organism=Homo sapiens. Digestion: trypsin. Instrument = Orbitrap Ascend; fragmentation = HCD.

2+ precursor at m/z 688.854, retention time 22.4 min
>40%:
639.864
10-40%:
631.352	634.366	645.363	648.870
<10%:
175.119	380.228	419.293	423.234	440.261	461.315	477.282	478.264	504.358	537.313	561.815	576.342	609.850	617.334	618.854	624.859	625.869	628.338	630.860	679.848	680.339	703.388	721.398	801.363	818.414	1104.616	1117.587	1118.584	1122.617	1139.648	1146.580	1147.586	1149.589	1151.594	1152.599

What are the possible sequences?
1. [+304.2071]-RDS[+79.9663]PPPPAR [confident]

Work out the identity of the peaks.
175.119 is y1 | 423.234 is y4-NH3 | 440.261 is y4 | 461.315 is b1 | 537.313 is y5 | 576.342 is b2 | 617.334 is y6-NH3 | 634.366 is y6 | 639.864 is parent-H3PO4^2 | 645.363 is b3-H3PO4 | 679.848 is parent-H2O^2 | 680.339 is parent-NH3^2 | 703.388 is y7-H3PO4 | 801.363 is y7 | 818.414 is y8-H3PO4 | 1104.616 is b8-H3PO4

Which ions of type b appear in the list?
b1 and b2.

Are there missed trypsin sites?
1 left uncut: after R1.

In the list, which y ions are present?
y1, y4, y5, y6 and y7.

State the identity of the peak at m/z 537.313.
The peak at m/z 537.313 belongs to y5, i.e. the last 5 residues (PPPAR), charge 1+.